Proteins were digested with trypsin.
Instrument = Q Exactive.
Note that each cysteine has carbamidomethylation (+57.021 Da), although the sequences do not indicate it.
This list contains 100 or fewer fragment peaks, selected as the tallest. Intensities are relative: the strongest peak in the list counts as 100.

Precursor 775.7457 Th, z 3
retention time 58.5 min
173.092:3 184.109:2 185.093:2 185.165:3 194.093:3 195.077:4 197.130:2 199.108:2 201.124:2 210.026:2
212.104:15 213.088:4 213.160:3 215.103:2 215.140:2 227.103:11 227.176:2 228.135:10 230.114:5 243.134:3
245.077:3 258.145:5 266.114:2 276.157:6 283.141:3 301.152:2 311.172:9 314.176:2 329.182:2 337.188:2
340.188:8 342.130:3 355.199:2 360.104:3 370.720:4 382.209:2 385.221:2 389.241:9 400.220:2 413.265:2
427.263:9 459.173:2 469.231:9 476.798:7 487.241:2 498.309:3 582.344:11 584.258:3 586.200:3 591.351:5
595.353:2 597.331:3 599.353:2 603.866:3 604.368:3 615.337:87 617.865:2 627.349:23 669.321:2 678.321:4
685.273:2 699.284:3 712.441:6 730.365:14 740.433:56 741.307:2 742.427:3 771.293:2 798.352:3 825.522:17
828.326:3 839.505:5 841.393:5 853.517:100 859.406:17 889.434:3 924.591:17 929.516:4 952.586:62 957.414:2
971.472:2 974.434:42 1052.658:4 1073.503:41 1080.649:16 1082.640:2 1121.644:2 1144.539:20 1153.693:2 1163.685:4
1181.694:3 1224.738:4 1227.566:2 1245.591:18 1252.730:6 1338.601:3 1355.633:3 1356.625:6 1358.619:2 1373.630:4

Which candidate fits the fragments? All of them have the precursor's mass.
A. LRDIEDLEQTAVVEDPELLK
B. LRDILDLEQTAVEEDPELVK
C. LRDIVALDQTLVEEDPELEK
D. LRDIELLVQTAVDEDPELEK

Selected: D, LRDIELLVQTAVDEDPELEK.

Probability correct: 99%
Fragment matches:
  853.52 b7
  615.34 y5
  952.59 b8
  740.43 b6
  974.43 y8
  1073.50 y9
  627.35 b5
  1144.54 y10
  1245.59 y11
  859.41 y7
  825.52 a7
  924.59 a8
  1080.65 b9
  212.10 int QT-H2O
  730.37 y6
  582.34 b10-H2O++
  227.10 int PE
  228.14 int VQ
  469.23 int PELE
  389.24 y3
  427.26 b7++
  311.17 int VQT-H2O
  340.19 int PEL
  476.80 b8++
  712.44 a6
  1252.73 b11
  1356.63 y12-NH3
  276.16 y2
  258.15 y2-H2O
  591.35 b10++
  230.11 int QT
  841.39 y7-H2O
  678.32 y12-H2O++
  213.09 int DP
  370.72 b6++
  1224.74 a11
  1163.69 b10-H2O
  342.13 int EDP
  173.09 int TA
  1181.69 b10
  597.33 y5-H2O
  243.13 int IE
  245.08 int DE
  360.10 int DED
  213.16 int LV
  498.31 b4
  283.14 int QTA-H2O
  185.17 int LV-CO
  1355.63 y12-H2O
  185.09 int DP-CO
  329.18 int VQT
  199.11 int PE-CO
  227.18 int LL
  1153.69 a10
  215.14 int IE-CO
  617.87 b11-H2O++
  385.22 b3
  459.17 int VDED
  314.18 b5++
  400.22 int VQTA
  215.10 int VD
  599.35 a5
  184.11 b3-H2O++
  957.41 y8-NH3
  301.15 int QTA